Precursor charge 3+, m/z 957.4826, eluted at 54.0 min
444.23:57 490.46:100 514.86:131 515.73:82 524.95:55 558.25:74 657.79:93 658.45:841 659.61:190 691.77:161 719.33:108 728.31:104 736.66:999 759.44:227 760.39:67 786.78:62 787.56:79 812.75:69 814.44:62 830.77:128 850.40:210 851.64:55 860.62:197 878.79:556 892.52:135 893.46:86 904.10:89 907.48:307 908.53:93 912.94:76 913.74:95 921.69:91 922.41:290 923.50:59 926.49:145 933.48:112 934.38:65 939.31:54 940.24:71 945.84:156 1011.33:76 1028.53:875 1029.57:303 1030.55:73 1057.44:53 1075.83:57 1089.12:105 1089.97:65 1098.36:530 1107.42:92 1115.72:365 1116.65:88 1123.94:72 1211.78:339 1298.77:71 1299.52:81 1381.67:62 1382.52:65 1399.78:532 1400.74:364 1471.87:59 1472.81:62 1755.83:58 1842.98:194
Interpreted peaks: 490.46: y2, 514.86: y8++, 524.95: b8++, 558.25: y9++, 658.45: y4, 659.61: y4 isotope, 719.33: b5, 736.66: y12++, 759.44: y5, 760.39: y5 isotope, 830.77: y14++, 850.40: b6, 860.62: y6, 878.79: b14++, 912.94: b15-H2O++, 922.41: b15++, 933.48: b7-H2O, 934.38: b7-H2O isotope, 1011.33: y17++, 1028.53: y8, 1029.57: y8 isotope, 1098.36: b19-H2O++, 1107.42: b19++, 1115.72: y9, 1116.65: y9 isotope, 1211.78: b9, 1298.77: b10, 1381.67: b11-H2O, 1382.52: b11-H2O isotope, 1399.78: b11, 1400.74: b11 isotope, 1471.87: y12, 1472.81: y12 isotope, 1755.83: b14, 1842.98: b15
Shortlist:
1. [TMT6plex]-SSSLDMTPYSTPQMSPATTPANK[TMT6plex] (confidence 0.99)
Molecular formula: C117[13C]8H202N28[15N]2O42S2
Precursor error: +0.6 ppm
Share of listed intensity explained: 76%
Cleavages seen: 12 of 22
Protein match: GTPase-activating protein and VPS9 domain-containing protein 1 (Gapvd1, Q6PAR5)
Precursor neutral mass: 2869.426 Da

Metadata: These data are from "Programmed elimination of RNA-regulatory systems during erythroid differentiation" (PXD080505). Species listed for the study: Homo sapiens and Mus musculus. The study asks how the CTLH (GID) ubiquitin ligase complex, directed by YPEL5, eliminates RNA-regulatory proteins during late erythropoiesis. These runs are the 12 basic reversed-phase fractions of one TMT-multiplexed proteomics experiment on sorted blood reticulocytes, apparently comparing mice deficient in UBE2H or MAEA (CTLH pathway components) with controls. Recorded for this sample: material: sorted blood reticulocytes; method: TMT multiplexed, SPS-MS3 with FAIMS; fraction: BPRP fraction 06. Protein cleavage by trypsin. Precursors were fragmented using CID. Fragments were measured at unit resolution, so match them within 0.5 m/z.